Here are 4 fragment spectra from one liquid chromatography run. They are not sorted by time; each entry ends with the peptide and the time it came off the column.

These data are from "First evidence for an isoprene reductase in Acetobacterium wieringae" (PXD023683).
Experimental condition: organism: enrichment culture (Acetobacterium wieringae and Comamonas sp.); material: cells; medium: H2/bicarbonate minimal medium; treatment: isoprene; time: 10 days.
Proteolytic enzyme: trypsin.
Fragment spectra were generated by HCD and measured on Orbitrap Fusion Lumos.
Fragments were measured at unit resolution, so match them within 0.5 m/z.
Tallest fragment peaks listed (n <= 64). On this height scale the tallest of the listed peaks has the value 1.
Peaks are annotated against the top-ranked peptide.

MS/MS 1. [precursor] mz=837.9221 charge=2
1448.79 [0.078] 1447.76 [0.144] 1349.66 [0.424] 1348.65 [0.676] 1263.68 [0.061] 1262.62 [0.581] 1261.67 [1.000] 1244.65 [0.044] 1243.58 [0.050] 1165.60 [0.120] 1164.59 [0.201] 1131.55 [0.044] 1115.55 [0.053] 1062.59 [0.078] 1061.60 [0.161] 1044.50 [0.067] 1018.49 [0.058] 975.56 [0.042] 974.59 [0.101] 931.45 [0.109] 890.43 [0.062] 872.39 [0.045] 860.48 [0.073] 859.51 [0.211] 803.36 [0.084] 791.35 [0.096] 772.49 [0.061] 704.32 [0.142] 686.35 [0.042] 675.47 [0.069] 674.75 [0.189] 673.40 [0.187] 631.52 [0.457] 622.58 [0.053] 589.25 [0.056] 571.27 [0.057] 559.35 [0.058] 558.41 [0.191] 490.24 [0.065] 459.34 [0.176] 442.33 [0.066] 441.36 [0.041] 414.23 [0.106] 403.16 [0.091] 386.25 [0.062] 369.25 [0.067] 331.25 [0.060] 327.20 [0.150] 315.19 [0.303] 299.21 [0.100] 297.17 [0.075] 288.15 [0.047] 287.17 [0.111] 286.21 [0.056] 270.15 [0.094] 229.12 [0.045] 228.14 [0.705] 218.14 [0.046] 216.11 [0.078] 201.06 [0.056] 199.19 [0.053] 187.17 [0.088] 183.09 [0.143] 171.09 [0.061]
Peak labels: 218.14 y2+ +AK; 331.25 y3+ +L; 459.34 y4+ +Q; 558.41 y5+ +V; 673.40 y6+ +D; 772.49 y7+ +V; 859.51 y8+ +S; 974.59 y9+ +D; 1061.60 y10+ +S; 1164.59 y11+ +C; 1261.67 y12+ +P; 631.52 y12++; 1348.65 y13+ +S; 674.75 y13++; 1447.76 y14+ +V; 228.14 b3+ +GAV; 327.20 b4+ +V; 414.23 b5+ +S; 201.06 y2-NH3+; 441.36 y4-H2O+; 442.33 y4-NH3+; 1044.50 y10-NH3+; 1243.58 y12-H2O+; 299.21 a4+; 386.25 a5+; 559.35 y5+ 13C; 860.48 y8+ 13C; 975.56 y9+ 13C; 1062.59 y10+ 13C; 1165.60 y11+ 13C; 1262.62 y12+ 13C; 1349.66 y13+ 13C; 1448.79 y14+ 13C
Candidate: GAVVSPCSDSVDVQLAK (0.99)
Recorded at 33.5 min

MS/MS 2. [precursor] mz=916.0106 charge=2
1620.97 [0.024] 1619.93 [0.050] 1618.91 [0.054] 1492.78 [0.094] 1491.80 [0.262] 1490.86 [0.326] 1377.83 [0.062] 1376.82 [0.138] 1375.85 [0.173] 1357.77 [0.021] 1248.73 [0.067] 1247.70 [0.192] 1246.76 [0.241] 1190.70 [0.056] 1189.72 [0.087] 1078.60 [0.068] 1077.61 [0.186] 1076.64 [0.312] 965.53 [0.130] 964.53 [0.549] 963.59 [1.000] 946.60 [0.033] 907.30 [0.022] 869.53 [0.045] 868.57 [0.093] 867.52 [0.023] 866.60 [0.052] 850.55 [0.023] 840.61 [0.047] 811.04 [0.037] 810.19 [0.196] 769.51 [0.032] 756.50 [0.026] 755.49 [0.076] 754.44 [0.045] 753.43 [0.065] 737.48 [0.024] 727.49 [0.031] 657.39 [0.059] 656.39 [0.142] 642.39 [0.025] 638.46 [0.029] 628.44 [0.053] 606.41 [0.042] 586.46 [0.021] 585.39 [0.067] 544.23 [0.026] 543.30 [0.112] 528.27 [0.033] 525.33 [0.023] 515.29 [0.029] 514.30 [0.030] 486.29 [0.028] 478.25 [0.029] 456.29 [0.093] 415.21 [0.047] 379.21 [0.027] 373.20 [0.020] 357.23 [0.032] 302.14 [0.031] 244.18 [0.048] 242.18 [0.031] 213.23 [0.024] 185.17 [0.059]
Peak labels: 379.21 y3+ +TCR; 478.25 y4+ +V; 606.41 y5+ +Q; 753.43 y6+ +F; 963.59 y8+ +PI; 1076.64 y9+ +L; 1189.72 y10+ +L; 1246.76 y11+ +G; 1375.85 y12+ +E; 1490.86 y13+ +D; 1618.91 y14+ +K; 810.19 y14++; 213.23 b2+ +VL; 456.29 b4+ +KD; 585.39 b5+ +E; 642.39 b6+ +G; 755.49 b7+ +L; 868.57 b8+ +L; 946.60 y8-NH3+; 1357.77 y12-H2O+; 737.48 b7-H2O+; 850.55 b8-H2O+; 185.17 a2+; 727.49 a7+; 840.61 a8+; 586.46 b5+ 13C; 756.50 b7+ 13C; 869.53 b8+ 13C; 964.53 y8+ 13C; 1077.61 y9+ 13C; 1190.70 y10+ 13C; 1247.70 y11+ 13C; 1376.82 y12+ 13C; 1491.80 y13+ 13C; 1619.93 y14+ 13C
Candidate: VLKDEGLLPIFQVTCR (0.99)
Recorded at 41.8 min

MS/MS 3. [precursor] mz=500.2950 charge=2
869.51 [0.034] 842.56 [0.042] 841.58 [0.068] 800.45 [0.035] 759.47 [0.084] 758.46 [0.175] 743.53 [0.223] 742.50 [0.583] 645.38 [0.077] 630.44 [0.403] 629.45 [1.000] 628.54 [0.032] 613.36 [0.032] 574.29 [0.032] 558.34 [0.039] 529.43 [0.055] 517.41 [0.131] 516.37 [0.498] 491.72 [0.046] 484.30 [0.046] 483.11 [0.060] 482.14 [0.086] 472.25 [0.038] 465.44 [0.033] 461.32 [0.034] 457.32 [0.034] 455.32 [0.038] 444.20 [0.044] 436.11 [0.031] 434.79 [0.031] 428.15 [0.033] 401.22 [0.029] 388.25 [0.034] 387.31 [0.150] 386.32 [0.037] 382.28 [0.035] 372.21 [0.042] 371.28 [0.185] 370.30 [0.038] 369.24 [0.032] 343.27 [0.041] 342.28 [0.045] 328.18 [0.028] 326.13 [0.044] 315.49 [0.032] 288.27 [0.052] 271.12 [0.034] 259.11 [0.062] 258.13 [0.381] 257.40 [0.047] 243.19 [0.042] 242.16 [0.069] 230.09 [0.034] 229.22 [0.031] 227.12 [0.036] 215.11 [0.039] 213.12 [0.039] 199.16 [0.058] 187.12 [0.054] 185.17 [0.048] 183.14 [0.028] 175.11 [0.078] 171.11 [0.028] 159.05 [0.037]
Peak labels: 175.11 y1+ +R; 288.27 y2+ +L; 387.31 y3+ +V; 516.37 y4+ +E; 629.45 y5+ +L; 742.50 y6+ +I; 841.58 y7+ +V; 159.05 b1+ +[+43.0058]-D; 258.13 b2+ +V; 371.28 b3+ +I; 613.36 b5+ +LE; 370.30 y3-NH3+; 230.09 a2+; 372.21 b3+ 13C; 388.25 y3+ 13C; 517.41 y4+ 13C; 630.44 y5+ 13C; 743.53 y6+ 13C; 842.56 y7+ 13C
Candidate: [+43.0058]-DVILEVLR (0.85) or something unlisted (0.15)
Recorded at 45.4 min

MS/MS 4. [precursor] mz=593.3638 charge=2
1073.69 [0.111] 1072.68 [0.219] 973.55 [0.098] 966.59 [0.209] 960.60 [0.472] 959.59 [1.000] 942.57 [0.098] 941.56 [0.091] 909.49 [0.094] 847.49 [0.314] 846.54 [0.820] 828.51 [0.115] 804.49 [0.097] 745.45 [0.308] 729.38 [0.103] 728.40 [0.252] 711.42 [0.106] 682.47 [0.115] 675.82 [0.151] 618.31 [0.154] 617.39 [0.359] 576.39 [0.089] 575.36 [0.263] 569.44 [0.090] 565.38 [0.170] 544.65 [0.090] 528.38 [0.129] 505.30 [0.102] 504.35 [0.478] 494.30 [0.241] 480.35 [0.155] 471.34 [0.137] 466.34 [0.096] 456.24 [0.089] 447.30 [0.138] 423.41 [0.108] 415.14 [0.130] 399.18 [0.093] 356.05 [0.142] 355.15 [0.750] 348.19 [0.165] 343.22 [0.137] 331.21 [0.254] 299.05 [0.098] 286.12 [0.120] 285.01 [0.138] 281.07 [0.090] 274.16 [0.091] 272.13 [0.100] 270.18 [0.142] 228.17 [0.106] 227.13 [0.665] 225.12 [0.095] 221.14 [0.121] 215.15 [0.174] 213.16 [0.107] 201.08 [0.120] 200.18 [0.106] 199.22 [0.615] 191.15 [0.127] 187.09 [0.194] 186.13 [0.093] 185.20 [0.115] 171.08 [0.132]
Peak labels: 348.19 y3+ +NSK; 447.30 y4+ +V; 504.35 y5+ +G; 617.39 y6+ +L; 745.45 y7+ +Q; 846.54 y8+ +T; 959.59 y9+ +L; 480.35 y9++; 1072.68 y10+ +L; 227.13 b2+ +IL; 569.44 b5+ +LTQ; 682.47 b6+ +L; 331.21 y3-NH3+; 728.40 y7-NH3+; 828.51 y8-H2O+; 941.56 y9-H2O+; 942.57 y9-NH3+; 423.41 b4-H2O+; 199.22 a2+; 505.30 y5+ 13C; 618.31 y6+ 13C; 729.38 y7-NH3+ 13C; 847.49 y8+ 13C; 960.60 y9+ 13C; 1073.69 y10+ 13C
Candidate: ILLTQLGVNSK (0.99)
Recorded at 34.5 min